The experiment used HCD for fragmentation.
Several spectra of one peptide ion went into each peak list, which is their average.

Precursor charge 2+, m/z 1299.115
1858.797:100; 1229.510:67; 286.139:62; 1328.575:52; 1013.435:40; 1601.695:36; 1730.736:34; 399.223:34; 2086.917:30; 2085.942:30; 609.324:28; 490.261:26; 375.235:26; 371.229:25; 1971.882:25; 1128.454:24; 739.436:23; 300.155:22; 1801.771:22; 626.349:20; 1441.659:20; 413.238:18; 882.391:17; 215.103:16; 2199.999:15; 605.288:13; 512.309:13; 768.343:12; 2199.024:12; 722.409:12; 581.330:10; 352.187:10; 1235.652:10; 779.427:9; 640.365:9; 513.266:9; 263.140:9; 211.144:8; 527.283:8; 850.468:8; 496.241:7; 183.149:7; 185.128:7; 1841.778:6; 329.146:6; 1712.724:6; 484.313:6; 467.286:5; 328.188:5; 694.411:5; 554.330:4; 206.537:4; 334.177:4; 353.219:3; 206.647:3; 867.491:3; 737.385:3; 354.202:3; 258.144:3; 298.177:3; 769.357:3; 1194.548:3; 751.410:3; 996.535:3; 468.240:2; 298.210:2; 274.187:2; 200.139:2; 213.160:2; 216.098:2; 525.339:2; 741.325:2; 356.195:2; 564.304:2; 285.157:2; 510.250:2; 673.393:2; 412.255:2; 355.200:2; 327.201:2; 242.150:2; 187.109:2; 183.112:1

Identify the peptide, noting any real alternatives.
VDAILNLGAEC(cam)IVTDMNYDDTVR
Match confidence: 99%
Competing matches: none found

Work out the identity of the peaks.
y16	1858.80
y10	1229.51
b3	286.14
y11	1328.58
y8	1013.44
y13	1601.70
y14	1730.74
b4	399.22
b6-NH3	609.32
y4	490.26
y3	375.24
a4	371.23
y17	1971.88
y9	1128.45
b7	739.44
internal DAI	300.16
y15	1801.77
b6	626.35
y12	1441.66
internal DAIL	413.24
y7	882.39
b2	215.10
y19 isotope	2200.00
y5	605.29
b5	512.31
y19	2199.02
b7-NH3	722.41
b8-NH3	779.43
b9-NH3	850.47
internal AI	185.13
y16-NH3	1841.78
y14-H2O	1712.72
a5	484.31
b9	867.49
a3	258.14
b10	996.54
internal AIL	298.21
y2	274.19
internal IV	213.16
internal NLGA	356.20
internal NLG	285.16
internal AILN	412.26
internal LGA	242.15
a2	187.11

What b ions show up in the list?
b2, b3, b4, b5, b6, b7, b9 and b10.